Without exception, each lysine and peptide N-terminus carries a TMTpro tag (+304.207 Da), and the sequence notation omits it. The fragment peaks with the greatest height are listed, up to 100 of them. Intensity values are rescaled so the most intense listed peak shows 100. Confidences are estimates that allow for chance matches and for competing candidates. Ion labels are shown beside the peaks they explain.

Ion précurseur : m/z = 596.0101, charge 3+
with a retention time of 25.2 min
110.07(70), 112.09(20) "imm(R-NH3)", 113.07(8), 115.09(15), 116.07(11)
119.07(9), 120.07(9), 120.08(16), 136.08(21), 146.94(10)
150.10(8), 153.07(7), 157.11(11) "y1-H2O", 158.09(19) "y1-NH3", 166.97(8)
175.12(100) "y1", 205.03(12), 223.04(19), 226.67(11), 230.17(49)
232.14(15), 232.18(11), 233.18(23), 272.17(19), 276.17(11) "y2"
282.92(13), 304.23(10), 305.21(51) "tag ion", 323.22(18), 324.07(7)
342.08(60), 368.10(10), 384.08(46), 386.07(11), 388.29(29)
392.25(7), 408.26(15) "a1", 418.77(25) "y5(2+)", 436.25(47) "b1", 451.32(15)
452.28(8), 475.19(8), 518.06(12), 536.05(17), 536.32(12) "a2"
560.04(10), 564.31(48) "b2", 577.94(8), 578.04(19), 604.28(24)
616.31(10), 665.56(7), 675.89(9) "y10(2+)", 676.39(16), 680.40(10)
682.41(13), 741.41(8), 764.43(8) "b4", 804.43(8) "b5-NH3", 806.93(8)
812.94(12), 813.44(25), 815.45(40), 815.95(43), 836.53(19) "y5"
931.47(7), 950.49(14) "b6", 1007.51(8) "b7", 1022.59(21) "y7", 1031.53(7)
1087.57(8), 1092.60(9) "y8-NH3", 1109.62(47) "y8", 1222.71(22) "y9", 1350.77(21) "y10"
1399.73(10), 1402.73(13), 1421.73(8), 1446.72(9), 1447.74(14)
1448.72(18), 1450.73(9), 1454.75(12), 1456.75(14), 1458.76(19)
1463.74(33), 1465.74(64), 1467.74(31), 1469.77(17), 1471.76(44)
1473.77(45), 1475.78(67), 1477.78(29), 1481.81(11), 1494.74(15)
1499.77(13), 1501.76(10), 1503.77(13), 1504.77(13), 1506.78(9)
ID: MQLSGEGAKTR (99%)
Modified residues: only the fixed ones
Molecular formula: C63[13C]14H134N18[15N]4O23S
Share of listed intensity explained: 27%
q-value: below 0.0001
From protein: Mitochondrial 2-oxoglutarate/malate carrier protein (SLC25A11, Q02978)
Protein's organism: Homo sapiens
Precursor neutral mass: 1785.008 Da
Order not shown by the fragments: G5-E6, A8-K9

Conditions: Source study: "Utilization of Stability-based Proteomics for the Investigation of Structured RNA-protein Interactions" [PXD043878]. The sample is from Homo sapiens. Recorded for this sample: strain: LNCaP; material: nuclear lysate. Proteolysis was carried out with trypsin. Precursors were fragmented using HCD; instrument: Orbitrap Exploris 480.